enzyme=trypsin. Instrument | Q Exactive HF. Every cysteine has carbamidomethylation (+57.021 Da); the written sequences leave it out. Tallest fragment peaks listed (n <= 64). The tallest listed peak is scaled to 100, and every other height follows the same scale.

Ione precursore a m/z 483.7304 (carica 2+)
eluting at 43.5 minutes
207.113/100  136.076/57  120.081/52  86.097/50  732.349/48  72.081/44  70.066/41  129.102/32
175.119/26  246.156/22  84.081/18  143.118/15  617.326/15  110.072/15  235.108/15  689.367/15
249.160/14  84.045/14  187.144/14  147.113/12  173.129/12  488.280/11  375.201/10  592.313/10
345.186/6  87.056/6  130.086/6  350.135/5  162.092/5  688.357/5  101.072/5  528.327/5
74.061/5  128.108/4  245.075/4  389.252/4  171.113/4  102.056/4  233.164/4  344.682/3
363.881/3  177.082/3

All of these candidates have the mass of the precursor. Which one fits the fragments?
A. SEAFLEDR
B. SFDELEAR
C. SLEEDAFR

Answer: B, SFDELEAR.

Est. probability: 0.99
Marked peaks: y1 175.119, y2 246.156, y3 375.201, y4 488.280, y5 617.326, y6 732.349, b2 235.108, b3 350.135, a2 207.113, DE internal 245.075, E-18 immonium 84.045, L/I immonium 86.097, E immonium 102.056, F immonium 120.081